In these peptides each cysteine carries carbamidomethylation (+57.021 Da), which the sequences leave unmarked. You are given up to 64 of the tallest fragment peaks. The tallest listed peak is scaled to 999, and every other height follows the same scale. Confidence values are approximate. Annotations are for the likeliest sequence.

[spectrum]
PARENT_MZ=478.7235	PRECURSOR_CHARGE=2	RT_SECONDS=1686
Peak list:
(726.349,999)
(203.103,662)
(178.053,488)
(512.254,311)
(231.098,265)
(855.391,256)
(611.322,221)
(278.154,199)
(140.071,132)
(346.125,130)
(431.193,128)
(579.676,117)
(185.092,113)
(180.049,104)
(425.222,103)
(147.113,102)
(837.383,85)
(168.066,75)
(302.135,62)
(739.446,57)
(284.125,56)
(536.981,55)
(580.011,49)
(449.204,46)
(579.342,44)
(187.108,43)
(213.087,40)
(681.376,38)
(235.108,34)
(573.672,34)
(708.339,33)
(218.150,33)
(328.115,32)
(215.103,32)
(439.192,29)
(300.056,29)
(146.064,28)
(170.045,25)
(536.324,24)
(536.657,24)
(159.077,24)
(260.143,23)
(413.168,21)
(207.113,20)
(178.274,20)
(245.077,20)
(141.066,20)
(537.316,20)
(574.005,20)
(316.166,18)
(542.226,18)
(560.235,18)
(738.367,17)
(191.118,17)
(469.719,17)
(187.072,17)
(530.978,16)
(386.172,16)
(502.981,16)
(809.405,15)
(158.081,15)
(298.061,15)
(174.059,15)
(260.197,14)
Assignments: 147.11 (y1 +K) | 278.15 (y2 +M) | 425.22 (y3 +F) | 512.25 (y4 +S) | 611.32 (y5 +V) | 726.35 (y6 +D) | 855.39 (y7 +E) | 231.10 (b2 +TE) | 346.13 (b3 +D) | 260.14 (y2-H2O) | 708.34 (y6-H2O) | 837.38 (y7-H2O) | 213.09 (b2-H2O) | 328.12 (b3-H2O) | 203.10 (a2) | 469.72 (precursor-H2O(2+)) | 187.11 (VS internal) | 207.11 (SF-CO internal) | 215.10 (DV internal) | 235.11 (SF internal) | 245.08 (ED internal) | 284.13 (DVS-H2O internal) | 302.14 (DVS internal) | 449.20 (DVSF internal)
Sequence: TEDVSFMK (99%)
Chemical formula: C41H65N9O15S
Calculated monoisotopic mass: 955.4321 Da
Error: +0.4 ppm
Organism: Homo sapiens
Neutral mass: 955.432 Da

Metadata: Organisms in this study: Homo sapiens and Mus musculus. Experimental condition: genotype: JMJD5 wild type. Enzyme used for proteolysis: trypsin. The spectra come from Orbitrap Fusion Lumos, and fragmentation was by HCD.